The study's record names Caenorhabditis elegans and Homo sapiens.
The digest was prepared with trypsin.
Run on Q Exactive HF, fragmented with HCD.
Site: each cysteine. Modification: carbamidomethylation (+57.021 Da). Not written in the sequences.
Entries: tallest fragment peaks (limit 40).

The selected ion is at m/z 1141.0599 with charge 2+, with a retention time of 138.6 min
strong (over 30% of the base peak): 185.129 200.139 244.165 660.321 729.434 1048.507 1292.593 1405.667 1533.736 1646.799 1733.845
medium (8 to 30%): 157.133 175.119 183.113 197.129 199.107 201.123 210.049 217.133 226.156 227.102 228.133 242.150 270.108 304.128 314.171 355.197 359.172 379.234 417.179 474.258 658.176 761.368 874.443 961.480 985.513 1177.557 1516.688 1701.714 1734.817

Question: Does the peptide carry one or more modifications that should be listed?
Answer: Negative.

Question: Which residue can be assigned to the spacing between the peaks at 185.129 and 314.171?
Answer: Between the peaks lies a gap of 129.042, matching glutamate (E), for which the residue mass is 129.043.

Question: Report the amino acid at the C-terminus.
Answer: Lysine (K).

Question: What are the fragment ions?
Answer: y2 (244.165), y4 (474.258), y6 (660.321), y7 (761.368), y8 (874.443), y9 (961.480), y10 (1048.507), y11 (1177.557), y12 (1292.593), y13 (1405.667), y14 (1533.736), y15 (1646.799), y16 (1733.845), b2 (185.129), b3 (314.171), y2-H2O (226.156), y3-H2O (355.197), y14-NH3 (1516.688), a2 (157.133), int. SL-H2O (183.113), int. EP-CO (199.107), int. SL (201.123), int. EP (227.102), int. LQ (242.150)

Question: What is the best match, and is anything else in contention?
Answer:
1. IAESFSLQIDESSLTGETEPK (99%)

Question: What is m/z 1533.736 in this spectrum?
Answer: Assignment for m/z 1533.736: y14, i.e. the last 14 residues (QIDESSLTGETEPK), charge 1+.

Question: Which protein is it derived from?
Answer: Calcium-transporting ATPase (pmr-1, G5EDU1, Caenorhabditis elegans), residues 236 to 256.